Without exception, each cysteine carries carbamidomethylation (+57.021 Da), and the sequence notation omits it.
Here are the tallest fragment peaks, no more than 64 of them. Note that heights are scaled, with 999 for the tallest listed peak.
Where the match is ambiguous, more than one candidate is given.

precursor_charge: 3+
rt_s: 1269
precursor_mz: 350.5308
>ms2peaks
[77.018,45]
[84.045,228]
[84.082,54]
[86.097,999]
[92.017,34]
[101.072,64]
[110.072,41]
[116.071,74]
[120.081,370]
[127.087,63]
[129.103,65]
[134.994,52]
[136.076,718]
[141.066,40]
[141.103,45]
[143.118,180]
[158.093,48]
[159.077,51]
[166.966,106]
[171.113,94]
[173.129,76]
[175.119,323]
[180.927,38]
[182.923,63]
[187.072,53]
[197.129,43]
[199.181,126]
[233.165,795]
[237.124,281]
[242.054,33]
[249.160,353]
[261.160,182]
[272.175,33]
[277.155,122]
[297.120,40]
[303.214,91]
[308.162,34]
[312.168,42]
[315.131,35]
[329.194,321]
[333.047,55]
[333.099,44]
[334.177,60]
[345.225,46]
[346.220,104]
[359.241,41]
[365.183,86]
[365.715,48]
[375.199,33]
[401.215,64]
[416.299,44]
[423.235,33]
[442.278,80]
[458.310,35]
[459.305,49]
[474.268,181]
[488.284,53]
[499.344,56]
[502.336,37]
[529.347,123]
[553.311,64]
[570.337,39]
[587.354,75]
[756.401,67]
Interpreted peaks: 86.097 is immonium L/I; 136.076 is immonium Y; 249.160 is a2; 175.119 is y1; 329.194 is y2-NH3; 84.045 is immonium E-H2O; 143.118 is internal-LG-CO; 277.155 is b2; 346.220 is y2; 171.113 is internal-LG; 442.278 is y3-NH3; 756.401 is y6-NH3; 101.072 is immonium Q; 334.177 is b3; 187.072 is internal-GE; 159.077 is internal-GE-CO; 459.305 is y3; 158.093 is y1-NH3; 297.120 is internal-GEQ-H2O; 570.337 is y4-NH3; 315.131 is internal-GEQ
Peptide call: YLGEQIK[Carbamyl]R
Reliability: 0.90
Calculated mass: 1048.5665 Da | Matched intensity: 51% | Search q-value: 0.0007 | Protein match: Bacterioferritin (bfrA, A0A0S4KWQ3) | Protein's organism: Candidatus Nitrospira

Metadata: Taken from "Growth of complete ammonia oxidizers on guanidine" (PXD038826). The sample under study is from Candidatus Nitrospira inopinata. Enzyme used for proteolysis: trypsin. Setup: Q Exactive HF, HCD.